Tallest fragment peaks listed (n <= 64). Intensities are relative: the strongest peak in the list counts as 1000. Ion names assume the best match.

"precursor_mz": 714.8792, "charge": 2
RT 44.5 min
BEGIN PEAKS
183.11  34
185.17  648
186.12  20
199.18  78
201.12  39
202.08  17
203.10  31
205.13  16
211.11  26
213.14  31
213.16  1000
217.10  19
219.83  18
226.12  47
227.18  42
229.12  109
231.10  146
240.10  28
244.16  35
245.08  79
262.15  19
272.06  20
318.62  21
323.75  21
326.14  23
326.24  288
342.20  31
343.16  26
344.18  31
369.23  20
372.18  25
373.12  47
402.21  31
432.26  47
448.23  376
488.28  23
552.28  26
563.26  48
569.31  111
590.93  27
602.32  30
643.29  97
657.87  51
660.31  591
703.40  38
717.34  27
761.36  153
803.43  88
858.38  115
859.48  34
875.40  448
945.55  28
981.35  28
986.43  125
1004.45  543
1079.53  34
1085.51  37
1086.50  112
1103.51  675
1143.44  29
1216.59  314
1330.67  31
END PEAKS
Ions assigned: 448.23 -> y3, 563.26 -> y4, 660.31 -> y5, 761.36 -> y6, 875.40 -> y7, 1004.45 -> y8, 1103.51 -> y9, 1216.59 -> y10, 213.16 -> b2, 326.24 -> b3, 643.29 -> y5-NH3, 858.38 -> y7-NH3, 986.43 -> y8-H2O, 1085.51 -> y9-H2O, 1086.50 -> y9-NH3, 185.17 -> a2, 199.18 -> internal-LI-CO, 201.12 -> internal-VE-CO, 211.11 -> internal-VE-H2O, 227.18 -> internal-LI, 229.12 -> internal-VE, 342.20 -> internal-IVE, 343.16 -> internal-VEN, 373.12 -> internal-PDC[+57.0215]
Assignment: VLIVENTPDC[+57.0215]IR (prob. 99%)
PTMs: carbamidomethylation on C10
Chemical formula: C61H105N17O20S
Monoisotopic mass: 1427.7443 Da
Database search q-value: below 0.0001
From protein: Mitochondrial import inner membrane translocase subunit TIM50 (LMXM_34_0190, E9B5Q7)
Position in protein: 144-155
Protein's organism: Leishmania mexicana
Measured neutral mass: 1427.744 Da
Order not shown by the fragments: V1-L2, C10-R12

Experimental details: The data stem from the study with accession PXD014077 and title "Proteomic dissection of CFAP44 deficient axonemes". Origin (species): Leishmania mexicana MHOM/GT/2001/U1103. Recorded for this sample: strain: MHOM/GT/2001/U1103 Cas9 T7; material: flagellar skeletons (axonemes) of promastigotes; genotype: parental (Cas9 T7); extract: detergent- and salt-insoluble flagellar skeleton fraction. Digestion protease: trypsin. Spectra were acquired by HCD fragmentation; the instrument was Q Exactive.